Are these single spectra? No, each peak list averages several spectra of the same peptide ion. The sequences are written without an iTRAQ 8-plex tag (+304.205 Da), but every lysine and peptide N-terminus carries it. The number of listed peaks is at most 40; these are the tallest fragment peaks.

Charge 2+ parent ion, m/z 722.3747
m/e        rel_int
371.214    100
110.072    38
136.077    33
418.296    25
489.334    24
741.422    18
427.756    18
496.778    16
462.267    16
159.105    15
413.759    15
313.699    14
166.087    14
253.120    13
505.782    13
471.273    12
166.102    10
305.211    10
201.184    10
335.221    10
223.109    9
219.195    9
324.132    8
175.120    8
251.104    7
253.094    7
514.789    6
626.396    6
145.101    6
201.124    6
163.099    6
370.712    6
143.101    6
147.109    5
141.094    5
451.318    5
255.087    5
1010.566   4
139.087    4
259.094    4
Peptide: IAHDISSYSF
Certainty: 0.99
Elemental formula: C59[13C]7H98N15[15N]O20; Monoisotopic mass: 1442.7348 Da; Bonds covered: 9 of 9; Protein: Enoyl-[acyl-carrier-protein] reductase [NADH] FabI (fabI, P0AEK4); Position in protein: 115-124; Taxon: Escherichia coli; Order not shown by the fragments: none
Peak identities: 166.087 = y1, 253.120 = y2, 418.296 = b1, 489.334 = b2, 626.396 = b3, 741.422 = b4, 427.756 = b5^2, 471.273 = b6^2, 514.789 = b7^2, 462.267 = b6-18^2, 1010.566 = b7-18, 505.782 = b7-18^2, 201.124 = int IS, 223.109 = int SY-28, 251.104 = int SY, 253.094 = int HD, 324.132 = int AHD, 110.072 = imm. H, 136.077 = imm. Y, 305.211 = whole tag

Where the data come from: In terms of species, the sample is from Escherichia coli. Precursors were fragmented using HCD.